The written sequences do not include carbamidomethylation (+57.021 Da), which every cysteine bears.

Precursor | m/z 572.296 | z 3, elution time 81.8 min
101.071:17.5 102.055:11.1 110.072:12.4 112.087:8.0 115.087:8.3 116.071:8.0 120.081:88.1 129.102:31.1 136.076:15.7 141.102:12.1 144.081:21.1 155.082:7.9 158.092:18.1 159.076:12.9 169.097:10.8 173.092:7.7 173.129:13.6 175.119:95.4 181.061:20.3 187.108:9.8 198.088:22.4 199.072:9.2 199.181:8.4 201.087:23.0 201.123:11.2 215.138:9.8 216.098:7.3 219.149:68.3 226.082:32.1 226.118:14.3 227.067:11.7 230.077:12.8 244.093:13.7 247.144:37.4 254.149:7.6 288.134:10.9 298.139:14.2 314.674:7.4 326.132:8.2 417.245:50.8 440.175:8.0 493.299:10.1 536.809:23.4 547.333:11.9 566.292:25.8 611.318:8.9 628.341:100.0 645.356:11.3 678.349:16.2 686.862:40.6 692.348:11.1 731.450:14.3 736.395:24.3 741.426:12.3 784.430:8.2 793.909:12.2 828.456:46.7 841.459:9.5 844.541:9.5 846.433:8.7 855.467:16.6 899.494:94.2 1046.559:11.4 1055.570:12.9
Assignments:
175.12  y1
417.25  y3
645.36  y5
536.81  y9++
686.86  y12++
736.40  y13++
793.91  y14++
244.09  b2
158.09  y1-NH3
784.43  y6-NH3
855.47  y7-NH3
678.35  y12-NH3++
226.08  b2-H2O
227.07  b2-NH3
326.13  b3-NH3
440.18  b4-H2O
101.07  a1
216.10  a2
566.29  p-H2O+++
159.08  AS internal
173.13  SL-CO internal
201.12  SL internal
230.08  DN internal
102.06  immonium E
112.09  immonium R-NH3
Suggested sequence: QDVDNASLARLDLER
How sure: firm
Mods: none
Elemental formula: C70H119N23O27
Calculated monoisotopic mass: 1713.8646 Da
Source protein: Vimentin (VIM, P08670)
Residues: 208-222
Precursor neutral mass: 1713.866 Da

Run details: Species sampled: Homo sapiens. Conditions of this sample: material: peripheral blood mononuclear cells; treatment: untreated control; extract: nuclear proteins; method: Q Exactive LC-MS/MS. The digesting enzyme was trypsin. For these spectra the fragmentation method was HCD.